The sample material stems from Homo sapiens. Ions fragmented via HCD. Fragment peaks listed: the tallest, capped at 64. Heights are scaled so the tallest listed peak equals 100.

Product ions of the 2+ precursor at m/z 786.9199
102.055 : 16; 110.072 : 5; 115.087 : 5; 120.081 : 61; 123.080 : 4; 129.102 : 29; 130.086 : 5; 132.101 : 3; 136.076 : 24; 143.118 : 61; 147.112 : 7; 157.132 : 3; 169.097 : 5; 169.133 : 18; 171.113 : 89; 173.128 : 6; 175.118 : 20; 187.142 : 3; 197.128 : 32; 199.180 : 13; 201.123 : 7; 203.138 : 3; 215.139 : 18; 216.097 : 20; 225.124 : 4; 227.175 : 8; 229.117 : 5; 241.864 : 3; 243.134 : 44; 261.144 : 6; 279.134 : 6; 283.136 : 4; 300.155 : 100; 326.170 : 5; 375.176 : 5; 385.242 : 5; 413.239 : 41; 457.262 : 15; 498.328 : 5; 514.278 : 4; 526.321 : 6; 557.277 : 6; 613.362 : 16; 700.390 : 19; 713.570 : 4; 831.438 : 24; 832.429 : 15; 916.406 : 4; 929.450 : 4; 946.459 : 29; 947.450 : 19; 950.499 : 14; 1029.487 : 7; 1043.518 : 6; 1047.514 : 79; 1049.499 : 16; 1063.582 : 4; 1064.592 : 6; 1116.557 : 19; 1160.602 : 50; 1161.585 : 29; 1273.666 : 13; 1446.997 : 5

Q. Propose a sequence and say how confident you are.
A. GIEILTDMSRPVEL (high, 99%)

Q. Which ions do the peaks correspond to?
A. 102.055 = E immonium; 132.101 = y1; 143.118 = a2; 169.133 = PV-CO internal; 171.113 = b2; 187.142 = LT-CO internal; 197.128 = PV internal; 199.180 = IL-CO internal; 201.123 = VE-CO internal; 215.139 = LT internal; 227.175 = IL internal; 229.117 = VE internal; 243.134 = y2-H2O; 261.144 = y2; 300.155 = b3; 326.170 = PVE internal; 375.176 = MSR internal; 385.242 = a4; 413.239 = b4; 457.262 = y4; 498.328 = a5; 526.321 = b5; 613.362 = y5; 700.390 = y6; 831.438 = y7; 929.450 = y8-NH3; 946.459 = y8; 1029.487 = y9-H2O; 1047.514 = y9; 1116.557 = b10; 1160.602 = y10; 1273.666 = y11